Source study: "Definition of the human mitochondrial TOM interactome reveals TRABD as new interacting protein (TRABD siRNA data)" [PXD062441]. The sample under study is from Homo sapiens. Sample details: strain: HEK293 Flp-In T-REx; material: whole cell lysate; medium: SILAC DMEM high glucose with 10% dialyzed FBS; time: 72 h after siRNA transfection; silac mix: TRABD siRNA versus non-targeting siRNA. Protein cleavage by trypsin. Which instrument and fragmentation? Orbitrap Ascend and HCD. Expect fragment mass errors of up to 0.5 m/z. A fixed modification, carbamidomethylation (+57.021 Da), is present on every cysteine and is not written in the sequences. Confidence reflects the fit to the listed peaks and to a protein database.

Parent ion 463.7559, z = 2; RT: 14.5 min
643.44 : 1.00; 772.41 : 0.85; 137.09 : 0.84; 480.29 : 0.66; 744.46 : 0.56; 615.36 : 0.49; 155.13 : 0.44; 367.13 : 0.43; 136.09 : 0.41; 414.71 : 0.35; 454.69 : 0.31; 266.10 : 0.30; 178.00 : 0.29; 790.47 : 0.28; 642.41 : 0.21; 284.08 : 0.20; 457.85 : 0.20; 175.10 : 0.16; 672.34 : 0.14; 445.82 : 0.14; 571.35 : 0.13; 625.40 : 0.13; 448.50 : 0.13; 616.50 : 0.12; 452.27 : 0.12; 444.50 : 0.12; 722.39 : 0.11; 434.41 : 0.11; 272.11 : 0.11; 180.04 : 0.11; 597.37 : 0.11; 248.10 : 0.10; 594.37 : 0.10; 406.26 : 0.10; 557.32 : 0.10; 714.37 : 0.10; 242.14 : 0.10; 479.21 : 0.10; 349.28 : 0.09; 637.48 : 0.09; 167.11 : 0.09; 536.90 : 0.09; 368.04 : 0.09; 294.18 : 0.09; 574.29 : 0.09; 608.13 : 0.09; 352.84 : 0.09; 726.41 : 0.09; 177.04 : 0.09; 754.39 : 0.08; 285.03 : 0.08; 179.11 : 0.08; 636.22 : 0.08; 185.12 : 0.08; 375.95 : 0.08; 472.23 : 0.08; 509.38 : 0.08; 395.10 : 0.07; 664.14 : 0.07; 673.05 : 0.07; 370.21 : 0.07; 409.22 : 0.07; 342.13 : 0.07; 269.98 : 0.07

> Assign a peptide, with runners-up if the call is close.
R(+10)AELYEK(+8)
Match probability: 98%

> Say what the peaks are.
- 155.13: y1
- 284.08: y2
- 367.13: b3
- 480.29: b4
- 643.44: b5
- 772.41: b6
- 137.09: y1-H2O
- 672.34: y5-NH3
- 349.28: b3-H2O
- 625.40: b5-H2O
- 754.39: b6-H2O
- 454.69: p-H2O^2+
- 136.09: Y immonium
- 368.04: b3 13C

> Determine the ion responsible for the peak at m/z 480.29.
The ion b4 gives the peak at m/z 480.29; it corresponds to the first 4 residues (RAEL), charge 1+.

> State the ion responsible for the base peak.
Peak at m/z 643.44, assigned b5: the first 5 residues (RAELY), charge 1+.